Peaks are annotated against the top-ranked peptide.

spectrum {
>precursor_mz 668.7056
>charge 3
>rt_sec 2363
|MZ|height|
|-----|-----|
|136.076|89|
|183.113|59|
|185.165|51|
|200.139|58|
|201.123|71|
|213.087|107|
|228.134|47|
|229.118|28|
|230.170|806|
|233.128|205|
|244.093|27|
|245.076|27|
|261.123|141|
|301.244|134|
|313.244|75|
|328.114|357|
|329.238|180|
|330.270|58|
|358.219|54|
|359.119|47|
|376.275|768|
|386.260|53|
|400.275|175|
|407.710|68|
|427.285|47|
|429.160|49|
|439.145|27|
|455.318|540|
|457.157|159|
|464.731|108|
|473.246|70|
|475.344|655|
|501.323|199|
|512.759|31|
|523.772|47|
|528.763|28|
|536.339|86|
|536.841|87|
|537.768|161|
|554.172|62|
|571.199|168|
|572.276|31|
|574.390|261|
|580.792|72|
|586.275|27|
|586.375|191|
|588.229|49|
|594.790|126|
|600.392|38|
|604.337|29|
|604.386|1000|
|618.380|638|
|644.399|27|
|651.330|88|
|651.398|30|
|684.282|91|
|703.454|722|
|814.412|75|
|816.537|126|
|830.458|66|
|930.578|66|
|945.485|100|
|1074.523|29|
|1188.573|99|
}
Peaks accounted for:
ion	m/z
y1 +K(+229.16)	376.275
y2 +V	475.344
y3 +E	604.386
y4 +V	703.454
y5 +L	816.537
y6 +N	930.578
b2 +K(+229.16)P	455.318
b3 +Y	618.380
b4++ +P	358.219
b5 +D	830.458
b6 +D	945.485
b6++	473.246
b7 +E	1074.523
b7++	537.768
b8 +N	1188.573
b8++	594.790
b9++ +L	651.330
y3-H2O	586.375
b6-NH3++	464.731
b7-H2O++	528.763
b8-NH3++	586.275
a1	330.270
int. NL-CO	200.139
int. VE-CO	201.123
int. PD	213.087
int. NL	228.134
int. VE	229.118
int. PY-CO	233.128
int. EN	244.093
int. DE	245.076
int. PY	261.123
int. PDD	328.114
int. DEN	359.119
int. PDDE	457.157
int. PDDEN	571.199
int. PYPDD	588.229
int. PDDENL	684.282
imm(Y)	136.076
cleaved tag	230.170
Top hit: K(+229.16)PYPDDENLVEVK(+229.16)
How sure: 99%
Runners-up: none in contention
PTMs: a TMT 6/10/11-plex tag on K1 and a TMT 6/10/11-plex tag on K13
Precursor error: -1.6 ppm
Matched intensity: 80%
Organism: Rattus norvegicus
Neutral mass: 2003.095 Da
Residues whose order the peaks leave open: K1-P2

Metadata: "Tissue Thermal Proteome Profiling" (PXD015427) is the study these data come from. Species of origin: Rattus norvegicus. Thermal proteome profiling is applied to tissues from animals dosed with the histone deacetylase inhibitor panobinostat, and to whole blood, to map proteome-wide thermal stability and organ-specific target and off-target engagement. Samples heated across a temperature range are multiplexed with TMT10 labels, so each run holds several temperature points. Proteolysis was carried out with trypsin. Fragmentation was carried out by HCD, with Q Exactive as the instrument.